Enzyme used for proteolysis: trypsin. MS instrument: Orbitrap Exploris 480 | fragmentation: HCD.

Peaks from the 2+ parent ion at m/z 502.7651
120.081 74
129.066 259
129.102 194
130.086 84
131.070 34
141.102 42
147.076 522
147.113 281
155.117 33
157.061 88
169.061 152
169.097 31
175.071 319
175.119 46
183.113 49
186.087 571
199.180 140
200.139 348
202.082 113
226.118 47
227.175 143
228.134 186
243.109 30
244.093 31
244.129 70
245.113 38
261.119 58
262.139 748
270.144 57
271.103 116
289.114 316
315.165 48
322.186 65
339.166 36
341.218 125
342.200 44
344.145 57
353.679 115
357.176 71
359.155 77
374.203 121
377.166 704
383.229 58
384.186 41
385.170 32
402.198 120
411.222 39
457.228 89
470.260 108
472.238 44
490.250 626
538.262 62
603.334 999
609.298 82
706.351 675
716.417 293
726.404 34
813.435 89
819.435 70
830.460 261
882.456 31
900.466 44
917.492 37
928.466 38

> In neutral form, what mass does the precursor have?
1003.516 Da, i.e. (m/z − 1.00728) × 2.

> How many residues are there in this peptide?
The peptide is 9 residues long.

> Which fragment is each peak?
y1 = 147.11, y2 = 262.14, y3 = 377.17, y4 = 490.25, y5 = 603.33, y6 = 716.42, y7 = 830.46, y8 = 917.49, b2 = 175.07, b3 = 289.11, b4 = 402.20, y1-H2O = 129.10, y1-NH3 = 130.09, y2-H2O = 244.13, y2-NH3 = 245.11, y3-H2O = 359.16, y4-H2O = 472.24, y7-NH3 = 813.44, y8-NH3 = 900.47, b2-H2O = 157.06, b3-H2O = 271.10, b4-H2O = 384.19, b4-NH3 = 385.17, a2 = 147.08, a3 = 261.12, a4 = 374.20, IL-CO internal = 199.18, NI-CO internal = 200.14, SN internal = 202.08, IL internal = 227.18, NI internal = 228.13, SNI internal = 315.17, NIL internal = 341.22, LID internal = 342.20, IDD internal = 344.15, LIDD internal = 457.23

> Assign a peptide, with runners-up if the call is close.
SSNILIDDK, 99%

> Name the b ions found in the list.
b2, b3 and b4.

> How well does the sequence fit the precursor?
The mass error is -2.9 ppm, as the calculated m/z is 502.7666.

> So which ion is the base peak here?
Assignment for m/z 603.334: y5, i.e. the last 5 residues (LIDDK), charge 1+.